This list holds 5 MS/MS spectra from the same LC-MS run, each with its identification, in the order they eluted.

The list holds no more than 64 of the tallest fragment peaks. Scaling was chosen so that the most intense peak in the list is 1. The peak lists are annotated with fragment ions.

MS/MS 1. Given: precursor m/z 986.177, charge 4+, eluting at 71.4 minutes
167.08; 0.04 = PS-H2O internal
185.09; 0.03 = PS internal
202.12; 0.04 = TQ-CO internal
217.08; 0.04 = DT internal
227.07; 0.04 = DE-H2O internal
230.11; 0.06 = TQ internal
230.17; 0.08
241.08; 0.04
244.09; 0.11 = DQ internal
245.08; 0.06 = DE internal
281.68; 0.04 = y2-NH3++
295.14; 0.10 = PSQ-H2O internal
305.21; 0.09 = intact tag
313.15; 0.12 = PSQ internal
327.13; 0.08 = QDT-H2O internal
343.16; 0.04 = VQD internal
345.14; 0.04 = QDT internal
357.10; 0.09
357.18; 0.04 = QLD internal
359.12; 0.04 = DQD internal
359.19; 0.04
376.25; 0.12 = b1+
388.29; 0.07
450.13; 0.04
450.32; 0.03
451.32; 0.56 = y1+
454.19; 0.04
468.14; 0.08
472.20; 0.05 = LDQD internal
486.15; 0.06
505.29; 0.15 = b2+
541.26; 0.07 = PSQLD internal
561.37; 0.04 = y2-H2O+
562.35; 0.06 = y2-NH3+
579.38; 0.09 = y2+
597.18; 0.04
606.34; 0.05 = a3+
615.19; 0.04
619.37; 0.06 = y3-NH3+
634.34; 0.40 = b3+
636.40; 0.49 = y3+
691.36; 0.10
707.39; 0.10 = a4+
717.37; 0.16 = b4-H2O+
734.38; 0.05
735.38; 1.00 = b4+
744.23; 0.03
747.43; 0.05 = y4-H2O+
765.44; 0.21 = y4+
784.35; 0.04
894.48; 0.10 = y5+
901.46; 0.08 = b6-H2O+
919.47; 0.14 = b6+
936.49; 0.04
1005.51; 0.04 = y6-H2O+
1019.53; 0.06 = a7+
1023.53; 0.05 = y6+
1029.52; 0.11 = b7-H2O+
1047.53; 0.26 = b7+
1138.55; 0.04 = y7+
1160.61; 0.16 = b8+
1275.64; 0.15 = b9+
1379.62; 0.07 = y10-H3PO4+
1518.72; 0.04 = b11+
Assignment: (tmtpro)-AEETPSQLDQDTQVQDMDEGS(ph)DDEEEGQK(tmtpro)
Chance of being right: 0.85
Competing matches: (tmtpro)-AEETPSQLDQDT(ph)QVQDMDEGSDDEEEGQK(tmtpro) 0.10
Protein: Splicing factor 3A subunit 1 (Sf3a1, Q8K4Z5)

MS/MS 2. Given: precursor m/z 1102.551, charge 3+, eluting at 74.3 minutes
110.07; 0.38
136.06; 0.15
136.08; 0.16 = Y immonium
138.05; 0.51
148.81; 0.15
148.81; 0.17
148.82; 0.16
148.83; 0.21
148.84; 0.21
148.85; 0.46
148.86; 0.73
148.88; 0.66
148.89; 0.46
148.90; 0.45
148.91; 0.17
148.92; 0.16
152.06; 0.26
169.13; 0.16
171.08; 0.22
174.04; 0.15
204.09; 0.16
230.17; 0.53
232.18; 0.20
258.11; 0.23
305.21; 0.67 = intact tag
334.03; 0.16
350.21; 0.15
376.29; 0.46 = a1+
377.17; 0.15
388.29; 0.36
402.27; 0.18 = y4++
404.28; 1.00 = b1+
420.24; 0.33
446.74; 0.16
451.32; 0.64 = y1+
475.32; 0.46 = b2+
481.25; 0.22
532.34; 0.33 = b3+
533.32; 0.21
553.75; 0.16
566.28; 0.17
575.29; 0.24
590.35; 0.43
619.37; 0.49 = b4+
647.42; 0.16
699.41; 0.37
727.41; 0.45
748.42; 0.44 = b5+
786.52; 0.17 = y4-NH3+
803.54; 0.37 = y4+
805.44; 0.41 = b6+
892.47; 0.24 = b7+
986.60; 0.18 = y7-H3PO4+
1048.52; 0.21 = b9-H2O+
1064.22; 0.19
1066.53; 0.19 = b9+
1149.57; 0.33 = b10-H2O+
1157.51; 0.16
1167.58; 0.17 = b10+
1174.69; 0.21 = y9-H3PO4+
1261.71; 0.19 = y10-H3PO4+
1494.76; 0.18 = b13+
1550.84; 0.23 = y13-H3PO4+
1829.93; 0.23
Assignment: (tmtpro)-VAGSEGSSSTLVDYTSTSSTGGS(ph)PVRK(tmtpro)
Chance of being right: 0.95
Competing matches: none in contention
Protein: E3 ubiquitin-protein ligase RBBP6 (Rbbp6, P97868)

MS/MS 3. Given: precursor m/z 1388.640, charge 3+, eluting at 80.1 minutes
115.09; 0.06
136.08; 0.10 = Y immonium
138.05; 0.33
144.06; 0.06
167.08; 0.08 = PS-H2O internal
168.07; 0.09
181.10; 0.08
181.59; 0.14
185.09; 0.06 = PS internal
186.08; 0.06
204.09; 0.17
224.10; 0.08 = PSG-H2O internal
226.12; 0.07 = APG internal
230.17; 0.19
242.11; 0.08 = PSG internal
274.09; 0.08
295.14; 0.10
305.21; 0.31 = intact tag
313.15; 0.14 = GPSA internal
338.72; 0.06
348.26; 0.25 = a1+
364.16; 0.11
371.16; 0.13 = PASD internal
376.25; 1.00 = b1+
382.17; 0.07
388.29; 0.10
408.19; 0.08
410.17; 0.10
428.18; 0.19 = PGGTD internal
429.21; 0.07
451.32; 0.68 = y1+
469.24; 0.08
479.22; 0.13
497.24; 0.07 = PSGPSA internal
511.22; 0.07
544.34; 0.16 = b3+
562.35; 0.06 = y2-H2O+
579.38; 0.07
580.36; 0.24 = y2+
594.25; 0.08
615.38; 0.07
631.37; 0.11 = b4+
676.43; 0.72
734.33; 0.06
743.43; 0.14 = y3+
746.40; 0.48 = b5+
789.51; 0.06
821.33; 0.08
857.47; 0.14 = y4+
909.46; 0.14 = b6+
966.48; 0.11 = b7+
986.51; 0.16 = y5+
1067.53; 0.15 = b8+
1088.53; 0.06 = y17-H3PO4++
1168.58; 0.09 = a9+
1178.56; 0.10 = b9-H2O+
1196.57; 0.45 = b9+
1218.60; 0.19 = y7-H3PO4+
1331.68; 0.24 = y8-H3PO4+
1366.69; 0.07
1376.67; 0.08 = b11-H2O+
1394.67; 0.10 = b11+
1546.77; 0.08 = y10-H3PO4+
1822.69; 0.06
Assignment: (tmtpro)-APASDYGTEPTPSGPSAPGGTDTTSQLS(ph)YENYEK(tmtpro)
Chance of being right: 0.99
Competing matches: none in contention
Protein: Kin of IRRE-like protein 1 (Kirrel1, Q80W68)

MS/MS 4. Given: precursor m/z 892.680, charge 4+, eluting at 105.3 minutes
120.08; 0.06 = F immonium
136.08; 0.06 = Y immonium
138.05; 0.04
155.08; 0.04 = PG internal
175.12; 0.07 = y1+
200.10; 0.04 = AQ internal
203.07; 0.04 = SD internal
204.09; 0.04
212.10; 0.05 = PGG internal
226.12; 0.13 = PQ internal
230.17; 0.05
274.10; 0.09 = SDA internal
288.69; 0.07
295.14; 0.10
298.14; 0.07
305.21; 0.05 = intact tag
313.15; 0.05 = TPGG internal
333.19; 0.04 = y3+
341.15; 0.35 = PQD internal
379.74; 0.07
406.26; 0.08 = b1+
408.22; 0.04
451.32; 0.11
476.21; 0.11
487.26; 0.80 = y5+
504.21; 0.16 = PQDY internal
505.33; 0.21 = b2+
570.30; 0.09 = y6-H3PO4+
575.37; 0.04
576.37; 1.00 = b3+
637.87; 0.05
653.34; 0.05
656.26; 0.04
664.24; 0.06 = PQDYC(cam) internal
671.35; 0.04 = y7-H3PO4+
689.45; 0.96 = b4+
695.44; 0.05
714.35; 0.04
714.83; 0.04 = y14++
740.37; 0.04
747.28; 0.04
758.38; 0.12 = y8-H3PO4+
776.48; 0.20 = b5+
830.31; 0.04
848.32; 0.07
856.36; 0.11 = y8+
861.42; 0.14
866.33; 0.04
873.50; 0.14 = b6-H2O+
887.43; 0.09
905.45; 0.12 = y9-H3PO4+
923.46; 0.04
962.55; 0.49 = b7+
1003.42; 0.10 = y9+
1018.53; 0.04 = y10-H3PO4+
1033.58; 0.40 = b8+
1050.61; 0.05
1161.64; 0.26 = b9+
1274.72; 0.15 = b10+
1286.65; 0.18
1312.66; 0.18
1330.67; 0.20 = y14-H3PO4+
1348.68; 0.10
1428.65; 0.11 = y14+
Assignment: (tmtpro)-TVAISDAAQLPQDYC(cam)TTPGGTLFSTT(ph)PGGTR
Chance of being right: 0.95
Competing matches: none in contention
Protein: Eukaryotic translation initiation factor 4E-binding protein 2 (Eif4ebp2, P70445)

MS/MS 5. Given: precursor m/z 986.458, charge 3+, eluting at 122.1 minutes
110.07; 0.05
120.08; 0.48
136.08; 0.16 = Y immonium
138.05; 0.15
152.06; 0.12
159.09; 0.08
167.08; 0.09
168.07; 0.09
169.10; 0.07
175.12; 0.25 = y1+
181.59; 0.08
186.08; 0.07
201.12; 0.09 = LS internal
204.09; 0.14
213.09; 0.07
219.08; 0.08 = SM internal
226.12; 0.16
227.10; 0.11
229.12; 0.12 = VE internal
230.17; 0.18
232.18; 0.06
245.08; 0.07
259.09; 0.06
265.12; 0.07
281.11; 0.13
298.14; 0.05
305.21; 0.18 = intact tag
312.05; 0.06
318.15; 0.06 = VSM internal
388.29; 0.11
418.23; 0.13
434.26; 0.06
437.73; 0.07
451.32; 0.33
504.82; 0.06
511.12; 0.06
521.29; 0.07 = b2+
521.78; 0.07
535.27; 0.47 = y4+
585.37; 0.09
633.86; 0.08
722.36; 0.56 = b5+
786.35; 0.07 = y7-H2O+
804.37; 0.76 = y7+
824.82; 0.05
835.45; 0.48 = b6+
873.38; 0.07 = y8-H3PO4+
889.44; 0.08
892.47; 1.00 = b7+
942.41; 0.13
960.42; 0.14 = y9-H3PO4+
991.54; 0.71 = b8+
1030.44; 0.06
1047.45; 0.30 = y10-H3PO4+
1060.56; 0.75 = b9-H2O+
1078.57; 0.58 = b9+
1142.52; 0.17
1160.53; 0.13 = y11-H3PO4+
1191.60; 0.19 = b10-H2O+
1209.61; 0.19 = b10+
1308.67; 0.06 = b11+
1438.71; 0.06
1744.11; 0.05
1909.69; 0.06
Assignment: (tmtpro)-SESGGLGVSMVEYVLSSS(ph)PGDSC(cam)LR
Chance of being right: 0.95
Competing matches: none in contention
Protein: Pumilio homolog 1 (Pum1, Q80U78)

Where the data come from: The analysed material came from Mus musculus. The sample was digested using trypsin. What were the spectra measured on? Orbitrap Fusion Lumos.